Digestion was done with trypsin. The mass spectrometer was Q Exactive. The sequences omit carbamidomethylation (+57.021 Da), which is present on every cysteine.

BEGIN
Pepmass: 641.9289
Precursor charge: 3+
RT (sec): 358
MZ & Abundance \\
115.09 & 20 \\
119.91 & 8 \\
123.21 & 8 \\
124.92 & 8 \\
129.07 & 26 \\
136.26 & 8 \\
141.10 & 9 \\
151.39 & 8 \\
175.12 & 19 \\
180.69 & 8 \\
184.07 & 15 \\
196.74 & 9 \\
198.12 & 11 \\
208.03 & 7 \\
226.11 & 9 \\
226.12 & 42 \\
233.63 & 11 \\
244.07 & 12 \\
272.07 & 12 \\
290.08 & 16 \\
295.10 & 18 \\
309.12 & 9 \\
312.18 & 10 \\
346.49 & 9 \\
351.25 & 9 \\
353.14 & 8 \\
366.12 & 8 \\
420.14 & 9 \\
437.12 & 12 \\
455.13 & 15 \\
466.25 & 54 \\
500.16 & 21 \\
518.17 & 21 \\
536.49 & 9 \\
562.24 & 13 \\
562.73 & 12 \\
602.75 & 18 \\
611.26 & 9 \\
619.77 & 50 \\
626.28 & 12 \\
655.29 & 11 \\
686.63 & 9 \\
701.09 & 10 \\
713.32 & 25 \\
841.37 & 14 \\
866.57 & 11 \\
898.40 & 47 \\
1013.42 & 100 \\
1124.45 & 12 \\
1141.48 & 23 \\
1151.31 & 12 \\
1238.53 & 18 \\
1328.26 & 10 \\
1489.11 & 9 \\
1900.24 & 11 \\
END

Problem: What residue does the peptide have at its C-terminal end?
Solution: R, that is, arginine.

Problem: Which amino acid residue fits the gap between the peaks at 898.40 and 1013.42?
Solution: The gap comes to 115.02. The residue that fits is asparagine (N) with deamidation, residue mass 115.03.

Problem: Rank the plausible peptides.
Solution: ECNNPAPQN(+0.98)GGASCPGHR (prob. 0.90)

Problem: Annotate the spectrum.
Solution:
- y10, 1013.42
- y4, 466.25
- y12++, 619.77
- y9, 898.40
- int(PQ), 226.12
- int(GA), 129.07
- y6, 713.32
- y11, 1141.48
- b4-H2O, 500.16
- b4, 518.17
- y1, 175.12
- y12, 1238.53
- b2, 290.08
- y8, 841.37
- y11-H2O++, 562.24
- b2-H2O, 272.07
- y11-NH3++, 562.73
- y11-NH3, 1124.45
- y5, 626.28
- y13++, 655.29
- y4++, 233.63
- int(PQ-CO), 198.12
- y2, 312.18
- y12-NH3++, 611.26